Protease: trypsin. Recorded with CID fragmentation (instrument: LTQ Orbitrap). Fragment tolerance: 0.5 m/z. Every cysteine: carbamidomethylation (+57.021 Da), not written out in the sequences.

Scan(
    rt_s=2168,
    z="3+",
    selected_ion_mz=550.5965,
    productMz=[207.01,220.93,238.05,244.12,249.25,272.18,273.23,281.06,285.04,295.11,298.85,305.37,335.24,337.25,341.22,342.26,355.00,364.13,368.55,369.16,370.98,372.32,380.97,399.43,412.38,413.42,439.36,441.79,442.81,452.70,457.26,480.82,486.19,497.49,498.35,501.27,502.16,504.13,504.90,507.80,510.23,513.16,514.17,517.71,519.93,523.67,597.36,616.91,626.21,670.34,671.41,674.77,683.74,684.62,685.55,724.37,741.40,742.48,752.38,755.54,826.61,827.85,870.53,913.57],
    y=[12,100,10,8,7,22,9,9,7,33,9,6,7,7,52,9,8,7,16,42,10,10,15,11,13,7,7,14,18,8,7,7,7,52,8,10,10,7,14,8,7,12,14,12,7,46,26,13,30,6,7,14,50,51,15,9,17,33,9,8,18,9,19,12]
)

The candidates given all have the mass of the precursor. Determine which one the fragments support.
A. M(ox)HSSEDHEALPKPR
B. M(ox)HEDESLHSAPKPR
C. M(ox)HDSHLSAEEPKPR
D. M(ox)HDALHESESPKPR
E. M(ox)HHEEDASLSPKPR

Which one? C, M(ox)HDSHLSAEEPKPR. Count the b and y ions that match: 9 for A, 7 for B, 16 for C, 6 for D and 7 for E.

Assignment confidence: confident
Fragment matches:
m/z 244.12: b(4)++
m/z 249.25: y(4)++
m/z 272.18: y(2)
m/z 285.04: b(2)
m/z 369.16: b(6)++
m/z 372.32: a(3)
m/z 439.36: b(8)-H2O++
m/z 457.26: y(8)++
m/z 497.49: y(4)
m/z 498.35: y(4) M+1
m/z 514.17: y(9)++
m/z 616.91: b(11)-H2O++ or y(11)-H2O++
m/z 683.74: y(12)++
m/z 755.54: y(6)
m/z 826.61: y(7)
m/z 913.57: y(8)